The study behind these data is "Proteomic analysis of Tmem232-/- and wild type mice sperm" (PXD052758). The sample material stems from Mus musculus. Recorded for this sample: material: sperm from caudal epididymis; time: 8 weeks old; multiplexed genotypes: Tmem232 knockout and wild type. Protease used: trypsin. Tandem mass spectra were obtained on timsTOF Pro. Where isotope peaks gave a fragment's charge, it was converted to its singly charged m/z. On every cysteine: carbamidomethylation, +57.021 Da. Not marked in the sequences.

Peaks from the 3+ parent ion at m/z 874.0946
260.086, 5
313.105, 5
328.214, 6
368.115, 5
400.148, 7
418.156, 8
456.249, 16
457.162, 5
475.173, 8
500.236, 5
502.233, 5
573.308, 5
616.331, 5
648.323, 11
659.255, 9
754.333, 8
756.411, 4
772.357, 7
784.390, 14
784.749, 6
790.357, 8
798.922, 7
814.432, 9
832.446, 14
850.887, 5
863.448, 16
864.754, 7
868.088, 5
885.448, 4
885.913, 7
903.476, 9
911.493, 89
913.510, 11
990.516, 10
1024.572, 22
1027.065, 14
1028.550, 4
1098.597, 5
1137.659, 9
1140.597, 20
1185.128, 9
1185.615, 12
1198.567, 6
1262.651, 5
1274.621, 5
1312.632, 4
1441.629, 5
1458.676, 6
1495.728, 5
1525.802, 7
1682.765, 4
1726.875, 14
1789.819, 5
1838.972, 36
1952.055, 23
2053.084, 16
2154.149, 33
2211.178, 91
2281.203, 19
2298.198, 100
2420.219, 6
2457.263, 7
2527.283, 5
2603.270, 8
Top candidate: QEELGDLVDKEMAATSAAIEAATTR (probable, 90%)
Chemical formula: C108H182N30O43S
Theoretical neutral mass: 2619.2698 Da
Bonds covered: 6 of 24
Protein: Huntingtin-interacting protein 1 (Hip1, Q8VD75)
Protein's organism: Mus musculus
Precursor neutral mass: 2619.262 Da
Residues the ladder does not order: Q1-L4, G5-A13, A14-T15, A18-I19, E20-R25
What each peak is: 832.446 y8, 648.323 y6, 990.516 y10, 903.476 y9, 814.432 y8-H2O, 885.913 b17-H2O++, 1458.676 b13, 500.236 b4, 850.887 b16-NH3++, 1441.629 b13-NH3, 868.088 parent-H2O+++